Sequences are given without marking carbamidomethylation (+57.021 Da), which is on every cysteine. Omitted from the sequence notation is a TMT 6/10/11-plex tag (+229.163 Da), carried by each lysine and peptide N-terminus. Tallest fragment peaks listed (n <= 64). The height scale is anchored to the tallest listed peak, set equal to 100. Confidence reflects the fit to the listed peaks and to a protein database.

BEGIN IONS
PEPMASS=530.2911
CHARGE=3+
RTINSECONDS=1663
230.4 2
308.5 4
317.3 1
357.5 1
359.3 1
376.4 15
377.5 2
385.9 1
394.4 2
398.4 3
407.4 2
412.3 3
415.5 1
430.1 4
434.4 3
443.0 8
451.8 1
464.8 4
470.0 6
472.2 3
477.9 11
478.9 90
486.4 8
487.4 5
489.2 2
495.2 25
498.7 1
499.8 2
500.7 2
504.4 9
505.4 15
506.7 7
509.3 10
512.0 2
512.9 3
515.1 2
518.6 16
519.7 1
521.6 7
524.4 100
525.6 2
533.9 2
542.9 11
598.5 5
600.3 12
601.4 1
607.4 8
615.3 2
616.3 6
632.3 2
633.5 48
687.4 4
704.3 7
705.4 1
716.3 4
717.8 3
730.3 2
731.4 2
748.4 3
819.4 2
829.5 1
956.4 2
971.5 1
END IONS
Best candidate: TSSIHEAEEK (confidence 0.98)
Theoretical neutral mass: 1587.8510 Da
Precursor mass error: +0.3 ppm
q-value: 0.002
From protein: Nesprin-1 (Syne1, Q6ZWR6)
Location: 5130-5139
Measured neutral mass: 1587.851 Da
Stretches of unproven order: T1-I4, H5-E6, A7-E9
Marked peaks:
  376.4 y1
  486.4 y6++
  443.0 b6++
  607.4 b9++
  687.4 y4-H2O
  600.3 b4-H2O
  505.4 y2 or b3
  542.9 y7++ or b8++
  524.4 prec-H2O+++
  377.5 y1 isotope
  601.4 b4-H2O isotope

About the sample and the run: The sample was sourced from Mus musculus. Protease: trypsin. Which fragmentation method? CID. The fragment scans are low resolution (about ±0.5 m/z).